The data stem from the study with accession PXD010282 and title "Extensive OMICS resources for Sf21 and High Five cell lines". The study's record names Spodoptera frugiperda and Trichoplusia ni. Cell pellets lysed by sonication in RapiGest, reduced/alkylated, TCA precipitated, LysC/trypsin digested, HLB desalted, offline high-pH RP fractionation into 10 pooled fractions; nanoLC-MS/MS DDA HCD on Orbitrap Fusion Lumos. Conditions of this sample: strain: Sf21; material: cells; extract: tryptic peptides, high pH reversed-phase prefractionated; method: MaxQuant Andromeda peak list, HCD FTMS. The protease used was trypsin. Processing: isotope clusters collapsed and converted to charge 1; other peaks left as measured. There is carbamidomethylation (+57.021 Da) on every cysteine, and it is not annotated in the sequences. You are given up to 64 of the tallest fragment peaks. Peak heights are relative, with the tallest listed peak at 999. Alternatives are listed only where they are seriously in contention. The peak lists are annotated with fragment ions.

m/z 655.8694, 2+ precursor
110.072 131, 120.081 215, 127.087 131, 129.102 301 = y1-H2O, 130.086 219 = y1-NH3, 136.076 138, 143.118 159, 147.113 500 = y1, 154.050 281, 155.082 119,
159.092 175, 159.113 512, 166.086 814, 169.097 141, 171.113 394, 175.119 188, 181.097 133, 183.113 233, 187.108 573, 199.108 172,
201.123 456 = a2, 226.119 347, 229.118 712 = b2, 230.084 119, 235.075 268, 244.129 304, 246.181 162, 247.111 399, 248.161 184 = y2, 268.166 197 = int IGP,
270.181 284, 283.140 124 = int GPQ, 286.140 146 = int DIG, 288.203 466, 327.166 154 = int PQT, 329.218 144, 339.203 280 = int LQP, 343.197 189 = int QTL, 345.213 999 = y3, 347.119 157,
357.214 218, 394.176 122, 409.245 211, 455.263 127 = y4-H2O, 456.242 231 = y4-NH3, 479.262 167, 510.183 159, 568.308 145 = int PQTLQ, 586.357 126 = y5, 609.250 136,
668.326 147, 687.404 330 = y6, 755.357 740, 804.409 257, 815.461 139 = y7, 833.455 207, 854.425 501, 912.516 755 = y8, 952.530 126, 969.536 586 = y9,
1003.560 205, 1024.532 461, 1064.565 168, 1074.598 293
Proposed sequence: IDIGPQTLQPTK
Chance of being right: 99%
Mods: none
Molecular formula: C58H99N15O19
Theoretical neutral mass: 1309.7242 Da
Precursor error: +0.1 ppm
Bonds covered: 9 of 11
Measured neutral mass: 1309.724 Da
Order taken from the database: I1-D2, L8-Q9